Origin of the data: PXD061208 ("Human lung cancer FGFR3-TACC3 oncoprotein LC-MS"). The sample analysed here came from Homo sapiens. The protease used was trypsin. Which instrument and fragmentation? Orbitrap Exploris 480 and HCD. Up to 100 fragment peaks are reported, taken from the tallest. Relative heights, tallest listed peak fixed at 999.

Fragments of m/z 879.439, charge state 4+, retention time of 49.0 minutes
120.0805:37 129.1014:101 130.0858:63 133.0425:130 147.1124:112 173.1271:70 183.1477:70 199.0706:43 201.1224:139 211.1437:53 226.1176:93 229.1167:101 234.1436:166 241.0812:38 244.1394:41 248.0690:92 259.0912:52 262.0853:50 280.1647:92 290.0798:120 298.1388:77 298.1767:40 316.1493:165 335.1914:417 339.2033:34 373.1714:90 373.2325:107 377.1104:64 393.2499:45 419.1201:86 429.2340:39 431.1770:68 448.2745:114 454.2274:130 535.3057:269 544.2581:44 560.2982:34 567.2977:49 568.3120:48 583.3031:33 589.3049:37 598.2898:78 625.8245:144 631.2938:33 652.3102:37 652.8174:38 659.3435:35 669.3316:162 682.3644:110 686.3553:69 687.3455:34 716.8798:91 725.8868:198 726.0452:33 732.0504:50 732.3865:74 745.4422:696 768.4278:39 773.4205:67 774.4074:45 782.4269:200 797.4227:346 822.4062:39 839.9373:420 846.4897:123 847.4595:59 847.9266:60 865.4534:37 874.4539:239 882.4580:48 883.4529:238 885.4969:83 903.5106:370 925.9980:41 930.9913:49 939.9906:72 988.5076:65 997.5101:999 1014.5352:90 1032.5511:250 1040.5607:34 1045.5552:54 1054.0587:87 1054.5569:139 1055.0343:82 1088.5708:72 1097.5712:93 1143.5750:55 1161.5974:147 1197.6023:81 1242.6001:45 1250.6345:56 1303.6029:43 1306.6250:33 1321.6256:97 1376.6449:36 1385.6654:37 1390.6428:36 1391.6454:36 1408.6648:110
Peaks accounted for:
129.1014	y1-H2O
130.0858	y1-NH3
133.0425	immonium C(cam)
147.1124	y1
173.1271	internal-LS-CO
183.1477	internal-PL-CO
201.1224	internal-LS
211.1437	internal-PL
226.1176	internal-PQ
229.1167	internal-LD
234.1436	y2
241.0812	internal-EE-H2O
244.1394	b2
248.0690	internal-SC[Carbamidomethyl]
259.0912	internal-EE
262.0853	internal-C[Carbamidomethyl]E-CO
280.1647	internal-PLS-H2O
290.0798	internal-C[Carbamidomethyl]E
298.1388	internal-DLS-H2O
298.1767	internal-PLS
316.1493	internal-DLS
335.1914	y3
339.2033	internal-PQL
377.1104	internal-SC[Carbamidomethyl]E
419.1201	internal-C[Carbamidomethyl]EE
429.2340	internal-LDLS
431.1770	internal-DSLD
448.2745	y4
454.2274	internal-PQLD
535.3057	y5
560.2982	b15(3+)
568.3120	b10(2+)
589.3049	b16(3+)
598.2898	b5
625.8245	b11(2+)
669.3316	b6
682.3644	b12(2+)
716.8798	b13-H2O(2+)
725.8868	b13(2+)
732.0504	b20(3+)
732.3865	b20(3+) M+1
745.4422	y7
773.4205	b14-H2O(2+)
782.4269	b14(2+)
797.4227	b7
839.9373	b15(2+)
846.4897	y8
874.4539	b16-H2O(2+)
883.4529	b16(2+)
885.4969	y9-H2O
903.5106	y9
930.9913	b17-H2O(2+)
939.9906	b17(2+)
988.5076	b18-H2O(2+)
997.5101	b18(2+)
1014.5352	y10-H2O
1032.5511	y10
1054.0587	b19(2+)
1054.5569	b19(2+) M+1
1088.5708	b20-H2O(2+)
1097.5712	b20(2+)
1143.5750	y11-H2O
1161.5974	y11
1250.6345	b11
1303.6029	y12-H2O
1306.6250	b23(2+)
1321.6256	y12
1376.6449	b25-H2O(2+)
1385.6654	b25(2+)
1390.6428	y13-H2O
1391.6454	y13-H2O M+1
1408.6648	y13
Best hit: SREPQAKPQLDLSIDSLDLSC[Carbamidomethyl]EEGTPLSITSK, probability 99%
PTMs: carbamidomethylation on C21 | Chemical formula: C148H248N40O56S | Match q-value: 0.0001 | Species: Homo sapiens | Observed mass: 3513.727 Da